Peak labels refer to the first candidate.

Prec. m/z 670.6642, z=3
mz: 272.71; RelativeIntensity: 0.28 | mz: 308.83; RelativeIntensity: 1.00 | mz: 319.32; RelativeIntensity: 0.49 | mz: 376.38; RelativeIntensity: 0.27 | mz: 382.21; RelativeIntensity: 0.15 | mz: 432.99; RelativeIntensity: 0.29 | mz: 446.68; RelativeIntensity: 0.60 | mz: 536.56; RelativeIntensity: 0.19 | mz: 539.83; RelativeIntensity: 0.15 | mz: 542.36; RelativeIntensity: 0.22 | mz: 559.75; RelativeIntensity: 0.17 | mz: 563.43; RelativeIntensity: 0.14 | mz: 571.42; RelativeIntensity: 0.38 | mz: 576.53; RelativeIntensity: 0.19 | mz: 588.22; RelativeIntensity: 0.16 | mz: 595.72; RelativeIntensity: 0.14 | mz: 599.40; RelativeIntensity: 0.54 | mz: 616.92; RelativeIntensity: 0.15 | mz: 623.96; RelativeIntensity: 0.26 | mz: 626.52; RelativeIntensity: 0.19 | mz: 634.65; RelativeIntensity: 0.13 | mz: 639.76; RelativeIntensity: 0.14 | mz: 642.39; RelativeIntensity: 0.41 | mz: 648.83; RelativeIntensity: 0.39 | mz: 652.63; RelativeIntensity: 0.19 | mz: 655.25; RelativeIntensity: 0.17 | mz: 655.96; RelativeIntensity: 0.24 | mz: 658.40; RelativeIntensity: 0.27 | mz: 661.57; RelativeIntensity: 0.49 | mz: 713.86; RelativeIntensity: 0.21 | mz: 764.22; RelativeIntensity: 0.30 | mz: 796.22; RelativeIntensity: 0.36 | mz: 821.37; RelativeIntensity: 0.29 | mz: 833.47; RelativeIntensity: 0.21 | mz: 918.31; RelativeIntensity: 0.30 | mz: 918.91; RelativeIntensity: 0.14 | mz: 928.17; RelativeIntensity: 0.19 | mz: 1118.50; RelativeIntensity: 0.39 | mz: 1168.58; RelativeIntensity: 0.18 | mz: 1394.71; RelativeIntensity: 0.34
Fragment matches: 764.22 (y6), 821.37 (y7), 1118.50 (y10), 559.75 (y10 2+), 1394.71 (y12), 833.47 (y14 2+), 308.83 (b3 2+), 382.21 (b4 2+), 446.68 (b5 2+), 595.72 (b8 2+), 623.96 (b9 2+), 796.22 (b12 2+), 918.31 (b14 2+), 588.22 (a3)
Rank 1: (+229.16)-DRDFEPSLGPVC(+45.99)PFR
P(correct): 99%
Could also be: none in contention
Modifications: a TMT 6/10/11-plex tag on the N-terminus and methylthio (MMTS) blocking on C12
Chemical formula: C86[13C]4H137N22[15N]O25S2
Precursor mass error: +0.3 ppm
Matched intensity: 41%
Cleavages seen: 8 of 14
Protein match: Decorin (DCN, P07585)
Protein positions: 43-57
Species: Homo sapiens
Neutral mass: 2008.971 Da
Peptide ends: one end was not made by the enzyme
Order not shown by the fragments: R2-D3, P6-L8, P10-C12, P13-F14

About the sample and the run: Sample: Homo sapiens. Proteins were digested with trypsin. Mass spectrometer Orbitrap Fusion Lumos, fragmentation CID. MS2 resolution: low (0.5 m/z tolerance).